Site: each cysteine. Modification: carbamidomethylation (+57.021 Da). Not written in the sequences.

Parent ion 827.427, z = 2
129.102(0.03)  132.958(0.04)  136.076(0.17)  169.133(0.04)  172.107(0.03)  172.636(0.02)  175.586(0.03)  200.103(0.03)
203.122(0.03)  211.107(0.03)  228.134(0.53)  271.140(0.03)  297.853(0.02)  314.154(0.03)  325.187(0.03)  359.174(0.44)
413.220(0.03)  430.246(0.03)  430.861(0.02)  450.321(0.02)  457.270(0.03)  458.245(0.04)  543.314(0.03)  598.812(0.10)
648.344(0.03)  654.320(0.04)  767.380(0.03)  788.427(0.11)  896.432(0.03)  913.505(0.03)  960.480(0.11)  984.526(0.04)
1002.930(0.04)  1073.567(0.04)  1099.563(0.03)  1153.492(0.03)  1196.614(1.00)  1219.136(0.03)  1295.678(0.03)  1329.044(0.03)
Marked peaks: y1-H2O = 129.102, b2-NH3 = 211.107, b2 = 228.134, b3 = 359.174, y8-NH3++ = 413.220, a4 = 430.246, b4 = 458.245, y5 = 543.314, y12++ = 598.812, y13++ = 648.344, y9 = 913.505, y10 = 984.526, y11 = 1099.563, y12 = 1196.614, y13 = 1295.678
Peptide candidates:
1. LNMVPDAAEAVIEGPK	0.90
PTMs: none; Monoisotopic mass: 1652.8444 Da; Backbone bonds with an ion: 7 of 15; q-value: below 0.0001; Neutral mass: 1652.839 Da; Order not shown by the fragments: L1-N2, A8-V11, I12-K16

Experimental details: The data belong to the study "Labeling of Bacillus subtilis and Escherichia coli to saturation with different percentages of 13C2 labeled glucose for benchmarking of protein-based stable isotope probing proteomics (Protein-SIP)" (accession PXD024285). The study covers Escherichia coli and Bacillus subtilis subsp. subtilis 6051-HGW. Benchmark for protein-based stable isotope probing: Escherichia coli and Bacillus subtilis pure cultures were grown to saturation labeling with glucose in which 0 to 10% was replaced by single-carbon labeled 13C2 glucose (eight levels, triplicate cultures). Proteomes were measured to test algorithms estimating 13C content of peptides. The sample: strain: ATCC 6051; material: cells; medium: Bacillus minimal medium with glucose; treatment: glucose-2-13C labeling; dose: 0% 13C2 glucose (natural abundance). Enzyme used for proteolysis: trypsin. MS2 spectra: HCD, acquired on Q Exactive Plus.